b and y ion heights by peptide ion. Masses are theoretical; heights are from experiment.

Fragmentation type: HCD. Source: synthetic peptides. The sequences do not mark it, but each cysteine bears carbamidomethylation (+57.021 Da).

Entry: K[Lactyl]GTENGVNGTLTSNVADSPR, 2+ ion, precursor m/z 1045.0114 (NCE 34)
175.119 = 60 <y(1)+> / 258.145 = 54 <b(2)+> / 272.172 = 26 <y(2)+> / 359.204 = 100 <y(3)+> /
474.231 = 15 <y(4)+> / 545.268 = 41 <y(5)+> / 758.368 = 16 <b(7)+> / 758.379 = 16 <y(7)+> /
845.411 = 50 <y(8)+> / 946.459 = 53 <y(9)+> / 1059.543 = 40 <y(10)+> / 1160.591 = 25 <y(11)+> /
1217.612 = 88 <y(12)+>

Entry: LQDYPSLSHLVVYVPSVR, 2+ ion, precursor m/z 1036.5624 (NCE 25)
175.119 = 18 <y(1)+> / 242.150 = 24 <b(2)+> / 357.177 = 34 <b(3)+> / 458.272 = 100 <y(4)+> /
520.240 = 16 <b(4)+> / 557.341 = 32 <y(5)+> / 720.404 = 34 <y(6)+> / 776.946 = 85 <y(14)++> /
817.409 = 11 <b(7)+> / 819.472 = 38 <y(7)+> / 858.478 = 87 <y(15)++> / 904.441 = 5 <b(8)+> /
915.991 = 31 <y(16)++> / 918.541 = 36 <y(8)+> / 980.020 = 9 <y(17)++> / 1031.625 = 16 <y(9)+> /
1041.500 = 10 <b(9)+> / 1154.584 = 22 <b(10)+> / 1168.684 = 20 <y(10)+> / 1253.652 = 26 <b(11)+> /
1255.716 = 33 <y(11)+> / 1352.721 = 23 <b(12)+> / 1368.800 = 5 <y(12)+> / 1455.832 = 8 <y(13)+> /
1515.784 = 13 <b(13)+> / 1552.885 = 51 <y(14)+> / 1614.853 = 36 <b(14)+> / 1830.975 = 4 <y(16)+>

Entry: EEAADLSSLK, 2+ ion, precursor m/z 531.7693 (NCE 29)
147.113 = 10 <y(1)+> / 259.092 = 19 <b(2)+> / 260.197 = 7 <y(2)+> / 330.130 = 4 <b(3)+> /
347.229 = 14 <y(3)+> / 367.208 = 3 <y(7)++> / 402.727 = 6 <y(8)++> / 434.261 = 40 <y(4)+> /
547.345 = 44 <y(5)+> / 662.372 = 100 <y(6)+> / 733.409 = 63 <y(7)+> / 804.446 = 71 <y(8)+> /
933.489 = 4 <y(9)+>

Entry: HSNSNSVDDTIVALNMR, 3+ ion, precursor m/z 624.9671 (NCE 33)
175.119 = 15 <y(1)+> / 225.098 = 4 <b(2)+> / 306.159 = 3 <y(2)+> / 314.128 = 4 <b(6)++> /
339.141 = 2 <b(3)+> / 352.200 = 1 <y(6)++> / 363.662 = 2 <b(7)++> / 420.202 = 13 <y(3)+> /
421.175 = 1 <b(8)++> / 426.173 = 2 <b(4)+> / 478.689 = 1 <b(9)++> / 529.213 = 11 <b(10)++> /
533.286 = 31 <y(4)+> / 540.216 = 7 <b(5)+> / 604.324 = 57 <y(5)+> / 627.248 = 17 <b(6)+> /
703.392 = 100 <y(6)+> / 726.317 = 14 <b(7)+> / 816.476 = 17 <y(7)+> / 841.344 = 10 <b(8)+> /
917.524 = 5 <y(8)+> / 956.370 = 14 <b(9)+> / 1032.551 = 6 <y(9)+> / 1057.418 = 23 <b(10)+> /
1147.578 = 9 <y(10)+> / 1170.502 = 7 <b(11)+> / 1269.571 = 1 <b(12)+>

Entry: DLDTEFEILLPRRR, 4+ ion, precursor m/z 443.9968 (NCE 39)
175.119 = 100 <y(1)+> / 229.118 = 42 <b(2)+> / 292.691 = 10 <y(4)++> / 331.220 = 4 <y(2)+> /
344.145 = 10 <b(3)+> / 349.233 = 11 <y(5)++> / 405.775 = 39 <y(6)++> / 445.193 = 5 <b(4)+> /
462.317 = 18 <y(7)++> / 526.838 = 15 <y(8)++> / 584.374 = 3 <y(4)+> / 600.372 = 15 <y(9)++> /
664.893 = 5 <y(10)++> / 715.417 = 2 <y(11)++>

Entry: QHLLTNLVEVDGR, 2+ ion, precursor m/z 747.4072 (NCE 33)
175.119 = 33 <y(1)+> / 232.140 = 81 <y(2)+> / 266.125 = 39 <b(2)+> / 347.167 = 9 <y(3)+> /
379.209 = 37 <b(3)+> / 446.236 = 15 <y(4)+> / 558.306 = 10 <y(10)++> / 575.278 = 17 <y(5)+> /
674.347 = 28 <y(6)+> / 683.378 = 6 <y(12)++> / 787.431 = 19 <y(7)+> / 901.474 = 36 <y(8)+> /
1002.521 = 98 <y(9)+> / 1115.605 = 100 <y(10)+> / 1228.690 = 100 <y(11)+>

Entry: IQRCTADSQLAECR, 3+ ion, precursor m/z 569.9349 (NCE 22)
175.119 = 1 <y(1)+> / 242.150 = 4 <b(2)+> / 268.118 = 3 <y(4)++> / 324.660 = 10 <y(5)++> /
330.168 = 2 <b(5)++> / 335.150 = 9 <y(2)+> / 365.687 = 5 <b(6)++> / 388.690 = 5 <y(6)++> /
398.251 = 1 <b(3)+> / 423.200 = 19 <b(7)++> / 432.206 = 5 <y(7)++> / 464.192 = 27 <y(3)+> /
466.716 = 13 <b(8)++> / 489.719 = 2 <y(8)++> / 530.746 = 65 <b(9)++> / 535.229 = 100 <y(4)+> /
587.288 = 36 <b(10)++> / 622.806 = 8 <b(11)++> / 648.313 = 59 <y(5)+> / 659.329 = 2 <b(5)+> /
687.328 = 2 <b(12)++> / 730.366 = 7 <b(6)+> / 733.827 = 8 <y(12)++> / 776.372 = 7 <y(6)+> /
797.857 = 4 <y(13)++> / 845.393 = 12 <b(7)+> / 863.404 = 6 <y(7)+> / 932.425 = 7 <b(8)+> /
978.431 = 6 <y(8)+> / 1060.484 = 12 <b(9)+>

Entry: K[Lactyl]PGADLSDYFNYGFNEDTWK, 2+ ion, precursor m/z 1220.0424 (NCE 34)
147.113 = 78 <y(1)+> / 298.176 = 36 <b(2)+> / 333.192 = 52 <y(2)+> / 355.198 = 100 <b(3)+> /
426.235 = 39 <b(4)+> / 541.262 = 40 <b(5)+> / 549.267 = 41 <y(4)+> / 996.442 = 59 <y(8)+>